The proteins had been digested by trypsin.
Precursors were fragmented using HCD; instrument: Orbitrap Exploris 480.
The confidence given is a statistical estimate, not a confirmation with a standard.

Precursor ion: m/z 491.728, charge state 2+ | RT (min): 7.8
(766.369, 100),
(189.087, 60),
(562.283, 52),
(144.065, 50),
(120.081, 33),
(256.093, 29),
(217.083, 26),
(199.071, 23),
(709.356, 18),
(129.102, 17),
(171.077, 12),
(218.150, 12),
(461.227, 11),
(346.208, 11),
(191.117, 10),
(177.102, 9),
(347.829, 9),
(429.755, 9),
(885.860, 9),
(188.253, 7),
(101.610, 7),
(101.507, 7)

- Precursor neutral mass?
  Neutral mass = 2 × (m/z − 1.00728) = 981.441 Da.

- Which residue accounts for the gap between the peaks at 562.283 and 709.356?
  Delta = 147.073; match: phenylalanine (F) (residue mass 147.068).

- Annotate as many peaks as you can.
  218.150 = y2 +AK | 346.208 = y3 +Q | 461.227 = y4 +D | 562.283 = y5 +T | 709.356 = y6 +F | 766.369 = y7 +G | 217.083 = b2 +DT | 129.102 = y1-H2O | 199.071 = b2-H2O | 256.093 = b3-H2O | 189.087 = a2 | 120.081 = immonium F

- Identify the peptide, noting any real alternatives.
  #1 DTGFTDQAK, probability 99%